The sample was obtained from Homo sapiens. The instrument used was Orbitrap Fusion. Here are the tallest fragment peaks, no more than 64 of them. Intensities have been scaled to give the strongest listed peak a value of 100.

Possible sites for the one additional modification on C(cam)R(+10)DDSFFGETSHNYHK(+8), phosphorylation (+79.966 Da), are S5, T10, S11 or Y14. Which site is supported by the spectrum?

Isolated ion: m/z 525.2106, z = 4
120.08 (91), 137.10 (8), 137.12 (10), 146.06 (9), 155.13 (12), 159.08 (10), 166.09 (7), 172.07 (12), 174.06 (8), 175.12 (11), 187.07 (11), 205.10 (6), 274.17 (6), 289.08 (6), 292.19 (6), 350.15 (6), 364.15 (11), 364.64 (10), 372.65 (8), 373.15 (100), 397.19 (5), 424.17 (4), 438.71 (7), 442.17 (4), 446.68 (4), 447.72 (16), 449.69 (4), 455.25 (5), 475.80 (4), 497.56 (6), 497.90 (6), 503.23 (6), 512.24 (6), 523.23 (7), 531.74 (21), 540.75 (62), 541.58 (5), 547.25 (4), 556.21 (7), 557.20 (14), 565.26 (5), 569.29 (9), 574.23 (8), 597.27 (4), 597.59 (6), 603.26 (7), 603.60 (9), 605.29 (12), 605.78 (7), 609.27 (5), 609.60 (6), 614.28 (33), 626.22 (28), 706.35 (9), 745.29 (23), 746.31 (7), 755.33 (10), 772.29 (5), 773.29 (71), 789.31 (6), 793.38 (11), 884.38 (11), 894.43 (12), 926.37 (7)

Assigned site S5: C(cam)R(+10)DDS(ph)FFGETSHNYHK(+8). The assignment to S5 agrees with y7^2 at 447.72, y9^2 at 540.75 and y10^2 at 614.28, while the assignment to T10 does not. With the modification on S5 there is a fit to y7^2 at 447.72, y9^2 at 540.75 and y10^2 at 614.28; with it on S11 there is not. y7^2 at 447.72, y9^2 at 540.75 and y10^2 at 614.28 can be explained by S5 but not by Y14.

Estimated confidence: almost certain
Identified fragments: 120.08 [imm(F)] | 773.29 [b6-H3PO4] | 540.75 [y9^2] | 614.28 [y10^2] | 626.22 [b5-H3PO4] | 531.74 [y9-H2O^2] | 447.72 [y7^2] | 557.20 [b4] | 894.43 [y7] | 155.13 [y1] | 187.07 [internal-GE] | 793.38 [y6] | 159.08 [internal-GE-CO] | 137.12 [y1-H2O] | 706.35 [y5] | 569.29 [y4] | 438.71 [y7-H2O^2] | 292.19 [y2] | 274.17 [y2-H2O] | 503.23 [y8-H2O^2] | 512.24 [y8^2] | 205.10 [internal-FG] | 455.25 [y3] | 397.19 [y6^2] | 442.17 [b3]